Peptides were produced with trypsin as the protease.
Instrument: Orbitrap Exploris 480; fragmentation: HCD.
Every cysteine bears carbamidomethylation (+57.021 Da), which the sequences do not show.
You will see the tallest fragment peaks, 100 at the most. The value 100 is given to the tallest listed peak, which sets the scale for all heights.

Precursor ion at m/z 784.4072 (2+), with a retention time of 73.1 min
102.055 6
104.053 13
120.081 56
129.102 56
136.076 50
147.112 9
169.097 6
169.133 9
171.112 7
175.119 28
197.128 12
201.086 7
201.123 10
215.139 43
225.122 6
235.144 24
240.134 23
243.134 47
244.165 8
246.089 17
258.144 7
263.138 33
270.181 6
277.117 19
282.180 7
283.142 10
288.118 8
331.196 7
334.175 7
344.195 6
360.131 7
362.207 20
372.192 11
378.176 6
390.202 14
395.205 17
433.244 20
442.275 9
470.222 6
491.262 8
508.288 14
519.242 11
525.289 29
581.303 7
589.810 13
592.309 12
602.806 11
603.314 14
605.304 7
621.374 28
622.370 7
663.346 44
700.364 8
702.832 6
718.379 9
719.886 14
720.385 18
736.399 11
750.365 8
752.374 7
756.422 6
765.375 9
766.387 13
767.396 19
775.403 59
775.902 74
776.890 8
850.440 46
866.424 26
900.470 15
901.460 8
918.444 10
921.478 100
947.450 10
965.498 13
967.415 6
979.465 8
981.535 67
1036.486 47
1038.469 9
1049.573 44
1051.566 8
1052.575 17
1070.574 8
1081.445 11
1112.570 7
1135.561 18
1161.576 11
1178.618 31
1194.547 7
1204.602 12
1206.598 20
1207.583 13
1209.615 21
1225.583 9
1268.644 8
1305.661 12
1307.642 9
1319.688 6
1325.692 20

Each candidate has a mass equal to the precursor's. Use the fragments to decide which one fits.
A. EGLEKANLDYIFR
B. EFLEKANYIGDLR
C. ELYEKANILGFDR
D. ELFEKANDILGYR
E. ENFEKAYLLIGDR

Best fit: D
Counting the matched b and y ions gives 3 for A, 13 for B, 5 for C, 19 for D and 2 for E.

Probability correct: 0.99
Fragment assignments: 102.055 -> a1; 120.081 -> imm(F); 136.076 -> imm(Y); 171.112 -> int LG; 175.119 -> y1; 215.139 -> a2; 225.122 -> b2-H2O; 240.134 -> int EK-H2O; 243.134 -> b2; 258.144 -> int EK; 277.117 -> int FE; 334.175 -> int LGY; 362.207 -> a3; 372.192 -> b3-H2O; 378.176 -> y3-NH3; 390.202 -> b3; 395.205 -> y3; 491.262 -> y4-NH3; 508.288 -> y4; 519.242 -> b4; 525.289 -> y9++; 581.303 -> y10-NH3++; 589.810 -> y10++; 621.374 -> y5; 663.346 -> y11++; 700.364 -> b6-H2O; 718.379 -> b6; 719.886 -> y12++; 720.385 -> y12++ iso1; 736.399 -> y6; 775.403 -> precursor-H2O++; 775.902 -> precursor-NH3++; 850.440 -> y7; 921.478 -> y8; 947.450 -> b8; 1049.573 -> y9; 1178.618 -> y10; 1325.692 -> y11